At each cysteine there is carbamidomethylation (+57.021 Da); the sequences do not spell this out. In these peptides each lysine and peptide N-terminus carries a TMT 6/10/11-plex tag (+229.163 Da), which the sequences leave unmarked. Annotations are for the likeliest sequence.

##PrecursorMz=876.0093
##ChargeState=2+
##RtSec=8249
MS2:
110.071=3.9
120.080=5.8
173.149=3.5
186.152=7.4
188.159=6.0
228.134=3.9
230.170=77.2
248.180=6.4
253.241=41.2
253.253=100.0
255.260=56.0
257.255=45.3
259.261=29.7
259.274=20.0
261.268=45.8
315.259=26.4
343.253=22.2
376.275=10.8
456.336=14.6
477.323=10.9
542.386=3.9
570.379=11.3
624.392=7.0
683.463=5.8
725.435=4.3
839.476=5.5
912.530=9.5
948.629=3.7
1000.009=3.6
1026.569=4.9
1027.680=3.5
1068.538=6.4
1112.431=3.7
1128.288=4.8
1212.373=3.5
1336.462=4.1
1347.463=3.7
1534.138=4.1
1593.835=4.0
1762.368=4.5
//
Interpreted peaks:
y_1	376.275
y_2	477.323
y_3	624.392
y_4	725.435
y_5	839.476
y_7	1068.538
b_1	343.253
b_2	456.336
b_3	570.379
b_4	683.463
b_6	912.530
b_7	1026.569
a_1	315.259
a_3	542.386
immonium F	120.080
cleaved tag	230.170
Rank 1: ILNLNDNTFTK
Posterior probability: 0.99
Close rivals: -
Modified residues: only the fixed ones | Theoretical neutral mass: 1750.0031 Da | From protein: Ran GTPase-activating protein 1 (MGAL_10B027878, A0A8B6EDH4) | Species: Mytilus galloprovincialis

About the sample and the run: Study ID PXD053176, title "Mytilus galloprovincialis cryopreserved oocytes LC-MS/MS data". Sample from Mytilus galloprovincialis. Sample conditions: material: oocytes; multiplexed conditions: seawater control, DMSO 1.5 M, ethylene glycol 1.5 M, each cryoprotectant with flash freezing or monitored slow freezing; fraction: 7. Digestion of the proteins employed trypsin. Measured on LTQ Orbitrap Elite.